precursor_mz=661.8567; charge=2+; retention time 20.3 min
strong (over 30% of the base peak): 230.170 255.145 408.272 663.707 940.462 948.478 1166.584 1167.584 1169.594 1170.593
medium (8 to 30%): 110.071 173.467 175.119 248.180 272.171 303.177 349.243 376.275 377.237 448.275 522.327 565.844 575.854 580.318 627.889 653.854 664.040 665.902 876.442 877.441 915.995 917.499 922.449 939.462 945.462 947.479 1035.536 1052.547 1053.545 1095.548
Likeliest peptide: (tmt)-FAMSQGSLPR
Assignment confidence: favoured
Other contenders: -
Identified fragments: 175.119 y1, 230.170 cleaved tag, 255.145 y2-NH3, 272.171 y2, 349.243 a1, 377.237 b1, 448.275 b2

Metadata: The specimen is from Thermochaetoides thermophila. Recorded for this sample: strain: CGMCC 3.17990; material: mycelium; medium: CCM medium; time: 3 days growth; temperature: 30, 50 and 55 °C mixed in one TMT set; fraction: 12. Enzymatic digestion was performed using trypsin. Tandem mass spectra were obtained on Q Exactive Plus by means of HCD fragmentation.